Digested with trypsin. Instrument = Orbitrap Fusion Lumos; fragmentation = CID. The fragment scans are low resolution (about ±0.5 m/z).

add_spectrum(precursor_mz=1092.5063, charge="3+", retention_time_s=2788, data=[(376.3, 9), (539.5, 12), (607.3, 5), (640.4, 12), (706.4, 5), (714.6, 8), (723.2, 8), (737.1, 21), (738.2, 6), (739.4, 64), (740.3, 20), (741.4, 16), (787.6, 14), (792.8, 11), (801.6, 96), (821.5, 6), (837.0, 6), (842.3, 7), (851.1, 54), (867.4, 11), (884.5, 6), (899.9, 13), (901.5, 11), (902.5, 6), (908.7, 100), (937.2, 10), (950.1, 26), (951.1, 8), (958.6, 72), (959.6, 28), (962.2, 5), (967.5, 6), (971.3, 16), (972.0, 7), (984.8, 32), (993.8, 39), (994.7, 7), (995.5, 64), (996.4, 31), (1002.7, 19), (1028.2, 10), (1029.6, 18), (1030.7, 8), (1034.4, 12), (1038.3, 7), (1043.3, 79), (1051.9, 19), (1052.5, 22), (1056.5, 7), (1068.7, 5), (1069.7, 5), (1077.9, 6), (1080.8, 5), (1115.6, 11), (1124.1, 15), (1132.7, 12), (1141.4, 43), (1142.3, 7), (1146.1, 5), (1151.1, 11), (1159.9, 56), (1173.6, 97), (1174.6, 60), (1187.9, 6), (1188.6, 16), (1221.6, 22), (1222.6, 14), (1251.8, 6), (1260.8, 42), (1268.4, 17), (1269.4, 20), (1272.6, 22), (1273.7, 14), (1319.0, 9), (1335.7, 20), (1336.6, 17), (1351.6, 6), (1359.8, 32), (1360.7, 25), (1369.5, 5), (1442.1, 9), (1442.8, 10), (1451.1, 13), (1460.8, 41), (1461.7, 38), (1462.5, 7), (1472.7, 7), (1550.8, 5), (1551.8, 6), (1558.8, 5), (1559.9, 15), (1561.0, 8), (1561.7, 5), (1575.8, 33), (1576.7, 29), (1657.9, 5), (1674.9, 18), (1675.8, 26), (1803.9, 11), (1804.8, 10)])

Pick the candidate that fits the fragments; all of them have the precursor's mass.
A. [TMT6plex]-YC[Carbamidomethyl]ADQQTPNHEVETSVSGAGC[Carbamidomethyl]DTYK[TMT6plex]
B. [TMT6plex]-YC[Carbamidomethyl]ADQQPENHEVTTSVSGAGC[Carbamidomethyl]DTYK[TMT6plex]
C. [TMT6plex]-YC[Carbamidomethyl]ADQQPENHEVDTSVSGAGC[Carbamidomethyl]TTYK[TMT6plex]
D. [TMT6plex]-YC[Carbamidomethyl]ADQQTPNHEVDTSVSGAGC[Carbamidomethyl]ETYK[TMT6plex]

[TMT6plex]-YC[Carbamidomethyl]ADQQPENHEVDTSVSGAGC[Carbamidomethyl]TTYK[TMT6plex], listed as C. The matched b and y ions number 22 for A, 30 for B, 38 for C and 18 for D.

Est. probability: 0.99
Ion assignments:
* 376.3 = y1
* 539.5 = y2
* 640.4 = y3
* 737.1 = b10^2+
* 739.4 = b4
* 740.3 = b4 isotope
* 741.4 = y4
* 801.6 = b11^2+
* 851.1 = b12^2+
* 867.4 = b5
* 884.5 = y5-NH3
* 901.5 = y5
* 908.7 = b13^2+ or y23^3+
* 950.1 = b14-H2O^2+
* 958.6 = y6
* 959.6 = y6 isotope
* 967.5 = a6
* 971.3 = y16^2+
* 995.5 = b6
* 996.4 = b6 isotope
* 1002.7 = b15^2+
* 1028.2 = y17^2+
* 1029.6 = y7
* 1030.7 = y7 isotope
* 1051.9 = b16^2+
* 1124.1 = b18^2+
* 1141.4 = y19^2+
* 1159.9 = b19^2+
* 1173.6 = y9
* 1174.6 = y9 isotope
* 1187.9 = b20^2+
* 1221.6 = b8
* 1222.6 = b8 isotope
* 1269.4 = y21^2+
* 1272.6 = y10
* 1273.7 = y10 isotope
* 1319.0 = b22^2+
* 1335.7 = b9
* 1336.6 = b9 isotope
* 1359.8 = y11
* 1360.7 = y11 isotope
* 1451.1 = b24^2+
* 1460.8 = y12
* 1461.7 = y12 isotope
* 1472.7 = b10
* 1558.8 = y13-NH3
* 1575.8 = y13
* 1576.7 = y13 isotope
* 1657.9 = y14-NH3
* 1674.9 = y14
* 1803.9 = y15
* 1804.8 = y15 isotope